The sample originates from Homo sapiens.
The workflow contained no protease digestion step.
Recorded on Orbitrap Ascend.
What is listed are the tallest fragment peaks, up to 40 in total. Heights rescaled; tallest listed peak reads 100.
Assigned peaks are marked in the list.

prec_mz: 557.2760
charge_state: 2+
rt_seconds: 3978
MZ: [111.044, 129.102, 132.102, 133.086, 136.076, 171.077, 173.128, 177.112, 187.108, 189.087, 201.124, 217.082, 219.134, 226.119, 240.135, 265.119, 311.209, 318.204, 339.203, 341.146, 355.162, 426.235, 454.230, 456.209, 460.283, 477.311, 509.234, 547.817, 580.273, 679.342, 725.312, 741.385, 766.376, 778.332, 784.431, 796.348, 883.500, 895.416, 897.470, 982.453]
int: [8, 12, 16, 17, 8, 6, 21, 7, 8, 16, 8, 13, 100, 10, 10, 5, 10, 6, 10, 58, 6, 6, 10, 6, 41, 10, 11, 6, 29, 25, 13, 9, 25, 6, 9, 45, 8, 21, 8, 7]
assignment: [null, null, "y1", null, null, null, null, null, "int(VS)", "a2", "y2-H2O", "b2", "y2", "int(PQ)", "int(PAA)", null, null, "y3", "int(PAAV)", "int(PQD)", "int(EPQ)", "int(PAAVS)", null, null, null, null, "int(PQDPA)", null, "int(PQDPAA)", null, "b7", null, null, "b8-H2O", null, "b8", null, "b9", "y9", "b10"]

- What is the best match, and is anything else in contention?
  * SEPQDPAAVSL, 99%

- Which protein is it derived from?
  Mitotic-spindle organizing protein 2A (MZT2A, Q6P582), residues 87 to 97 (other genes whose proteins hold it: 1).

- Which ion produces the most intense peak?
  The signal at m/z 219.134 corresponds to y2, namely the last 2 residues (SL), charge 1+.